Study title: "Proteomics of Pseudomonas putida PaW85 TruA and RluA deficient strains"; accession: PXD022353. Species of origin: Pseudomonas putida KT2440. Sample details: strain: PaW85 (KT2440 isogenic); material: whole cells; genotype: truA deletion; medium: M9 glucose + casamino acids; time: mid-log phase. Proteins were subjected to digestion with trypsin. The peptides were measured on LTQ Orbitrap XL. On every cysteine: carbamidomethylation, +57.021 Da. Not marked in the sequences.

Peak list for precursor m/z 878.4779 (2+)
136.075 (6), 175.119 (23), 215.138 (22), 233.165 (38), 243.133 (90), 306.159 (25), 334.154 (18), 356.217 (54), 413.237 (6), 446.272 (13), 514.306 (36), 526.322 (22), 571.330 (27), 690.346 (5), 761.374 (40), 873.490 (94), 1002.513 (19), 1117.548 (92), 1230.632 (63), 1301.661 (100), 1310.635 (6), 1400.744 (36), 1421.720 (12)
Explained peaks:
y1: 175.119
a2: 215.138
b2: 243.133
b3: 356.217
y4: 446.272
b5: 526.322
y6: 690.346
y7: 761.374
y9: 1002.513
y10: 1117.548
y11: 1230.632
y12: 1301.661
y13: 1400.744
Assignment: ELIVAIDQLAEDASLR - 50% or ELIVALDQLAEDASLR - 50%
The sequence fits with Ile and with Leu.
Observed mass: 1754.941 Da